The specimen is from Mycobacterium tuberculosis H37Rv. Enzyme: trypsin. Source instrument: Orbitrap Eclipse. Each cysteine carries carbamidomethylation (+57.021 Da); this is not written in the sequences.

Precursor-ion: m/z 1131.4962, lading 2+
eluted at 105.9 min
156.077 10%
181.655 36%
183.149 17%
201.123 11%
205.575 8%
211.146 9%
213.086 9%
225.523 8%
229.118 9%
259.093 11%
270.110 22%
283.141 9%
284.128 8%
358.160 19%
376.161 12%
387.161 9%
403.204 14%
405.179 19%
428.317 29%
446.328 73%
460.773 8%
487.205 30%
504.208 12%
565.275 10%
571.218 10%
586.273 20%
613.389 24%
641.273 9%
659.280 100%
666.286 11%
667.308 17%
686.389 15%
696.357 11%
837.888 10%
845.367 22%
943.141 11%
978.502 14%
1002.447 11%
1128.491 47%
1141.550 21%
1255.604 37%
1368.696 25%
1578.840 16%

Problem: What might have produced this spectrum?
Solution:
1) DIEEVMTTSQPWWPADYGH (99%)

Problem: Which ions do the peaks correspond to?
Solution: y1 = 156.08 | a2 = 201.12 | b2 = 229.12 | b3 = 358.16 | y3 = 376.16 | b4 = 487.21 | internal PADYG = 504.21 | b5 = 586.27 | y6-H2O = 641.27 | y6 = 659.28 | y7 = 845.37 | y9 = 1128.49

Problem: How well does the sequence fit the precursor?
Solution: Error in ppm: +1.9 (calculated m/z 1131.4940).

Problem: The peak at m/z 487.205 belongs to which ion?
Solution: The ion b4 gives the peak at m/z 487.205; it corresponds to the first 4 residues (DIEE), charge 1+.

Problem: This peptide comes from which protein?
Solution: Catalase-peroxidase (katG, P9WIE5), residues 79 to 97.